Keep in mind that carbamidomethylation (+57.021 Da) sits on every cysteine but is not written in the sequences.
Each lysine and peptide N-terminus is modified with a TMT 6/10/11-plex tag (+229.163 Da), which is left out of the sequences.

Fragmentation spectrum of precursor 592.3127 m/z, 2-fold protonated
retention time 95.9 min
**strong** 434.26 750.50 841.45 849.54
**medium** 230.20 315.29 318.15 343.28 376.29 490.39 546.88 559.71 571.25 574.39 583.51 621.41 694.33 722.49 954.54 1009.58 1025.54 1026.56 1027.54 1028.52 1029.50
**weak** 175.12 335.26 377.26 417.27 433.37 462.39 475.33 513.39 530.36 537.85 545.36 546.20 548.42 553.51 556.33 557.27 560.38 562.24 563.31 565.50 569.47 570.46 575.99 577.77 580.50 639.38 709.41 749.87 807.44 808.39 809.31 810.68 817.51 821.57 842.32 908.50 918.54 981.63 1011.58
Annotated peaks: 175.12 -> y1, 315.29 -> a1, 318.15 -> y2-NH3, 335.26 -> y2, 343.28 -> b1, 417.27 -> y3-NH3, 434.26 -> y3, 462.39 -> a2, 490.39 -> b2, 545.36 -> y4-H2O, 546.20 -> y4-NH3, 563.31 -> y4, 583.51 -> prec-H2O++, 621.41 -> b3, 694.33 -> y5, 722.49 -> a4, 750.50 -> b4, 821.57 -> a5, 841.45 -> y6, 842.32 -> y6 isotope, 849.54 -> b5, 1009.58 -> b6
Ranking:
* LFMEVCR (0.99)
Modifications: only the fixed ones
Molecular formula: C49[13C]4H87N12[15N]O13S2
Theoretical neutral mass: 1182.6092 Da
Precursor error: +1.4 ppm
Cleavages seen: 6 of 6
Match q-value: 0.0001
Organism: Homo sapiens
Observed mass: 1182.611 Da
Residues the ladder does not order: none

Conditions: Sample organism: Homo sapiens. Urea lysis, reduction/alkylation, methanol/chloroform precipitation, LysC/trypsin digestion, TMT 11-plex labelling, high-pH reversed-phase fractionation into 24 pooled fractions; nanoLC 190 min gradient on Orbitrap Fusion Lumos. Sample conditions: run type: fraction series; strain: Jurkat; material: cells; health: T-cell acute lymphoblastic leukemia cell line; time: 4 hours; tmt channels: vehicle (DMSO) x3, ALV1 1 µM, ALV2 1 µM; fraction: 8. Protein cleavage by trypsin. MS2 spectra: CID, acquired on Orbitrap Fusion Lumos. Fragment tolerance: 0.5 m/z.